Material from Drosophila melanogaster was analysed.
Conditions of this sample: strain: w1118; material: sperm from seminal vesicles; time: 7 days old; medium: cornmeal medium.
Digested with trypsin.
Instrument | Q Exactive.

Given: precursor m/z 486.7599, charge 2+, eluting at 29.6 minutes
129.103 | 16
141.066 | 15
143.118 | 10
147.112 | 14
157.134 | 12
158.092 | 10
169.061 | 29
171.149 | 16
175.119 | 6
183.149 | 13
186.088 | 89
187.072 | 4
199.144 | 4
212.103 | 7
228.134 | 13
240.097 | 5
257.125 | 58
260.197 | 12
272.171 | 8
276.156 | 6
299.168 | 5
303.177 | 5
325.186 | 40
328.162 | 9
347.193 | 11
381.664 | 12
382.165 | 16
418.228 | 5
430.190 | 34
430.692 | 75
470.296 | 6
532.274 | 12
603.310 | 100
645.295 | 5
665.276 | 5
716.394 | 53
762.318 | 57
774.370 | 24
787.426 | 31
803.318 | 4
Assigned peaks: 129.10 is y1-H2O, 147.11 is y1, 158.09 is a2, 169.06 is b2-NH3, 186.09 is b2, 240.10 is b3-NH3, 257.13 is b3, 276.16 is y2, 328.16 is internal-ANAA, 347.19 is y3, 418.23 is y4, 532.27 is y5, 603.31 is y6, 716.39 is y7, 787.43 is y8
Interpretation: ANAIANAAEK
Probability correct: 99%
Calculated monoisotopic mass: 971.5036 Da; Intensity explained: 52%; Bonds covered: 8 of 9; Residues the ladder does not order: A1-N2